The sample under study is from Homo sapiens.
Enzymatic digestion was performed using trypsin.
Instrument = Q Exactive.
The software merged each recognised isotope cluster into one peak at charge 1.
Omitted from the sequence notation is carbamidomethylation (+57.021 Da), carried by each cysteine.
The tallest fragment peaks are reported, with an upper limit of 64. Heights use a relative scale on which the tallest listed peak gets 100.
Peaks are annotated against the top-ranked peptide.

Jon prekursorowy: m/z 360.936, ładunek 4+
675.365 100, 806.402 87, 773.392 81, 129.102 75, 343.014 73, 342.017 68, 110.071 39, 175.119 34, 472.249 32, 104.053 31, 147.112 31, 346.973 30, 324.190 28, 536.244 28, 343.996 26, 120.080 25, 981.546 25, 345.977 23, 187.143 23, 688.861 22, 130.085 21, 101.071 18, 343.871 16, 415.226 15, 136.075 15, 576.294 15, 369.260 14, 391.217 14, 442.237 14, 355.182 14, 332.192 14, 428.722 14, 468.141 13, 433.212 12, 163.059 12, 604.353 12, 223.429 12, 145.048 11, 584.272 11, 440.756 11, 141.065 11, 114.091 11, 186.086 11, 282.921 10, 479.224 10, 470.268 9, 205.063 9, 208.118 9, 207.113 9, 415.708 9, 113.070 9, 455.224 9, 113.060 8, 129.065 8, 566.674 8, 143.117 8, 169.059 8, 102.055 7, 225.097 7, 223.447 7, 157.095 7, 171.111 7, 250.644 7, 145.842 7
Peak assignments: 147.112 = y1+, 332.192 = y3+, 479.224 = y4+, 536.244 = y5+, 433.212 = y8++, 391.217 = b3+, 576.294 = b5+, 675.365 = b6+, 806.402 = b7+, 129.102 = y1-H2O+, 130.085 = y1-NH3+, 415.226 = y4-CH4SO+, 472.249 = y5-CH4SO+, 101.071 = Imm-Q, 104.053 = Imm-M, 110.071 = Imm-H
Best match: PRHQGVMVGM[Oxidation]GQK, 99%
Modifications: oxidation on M10; Elemental formula: C59H101N21O17S2; Monoisotopic mass: 1439.7126 Da; Explained intensity: 40%; Bonds covered: 8 of 12; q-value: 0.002; Order not shown by the fragments: P1-H3, Q4-G5, G11-Q12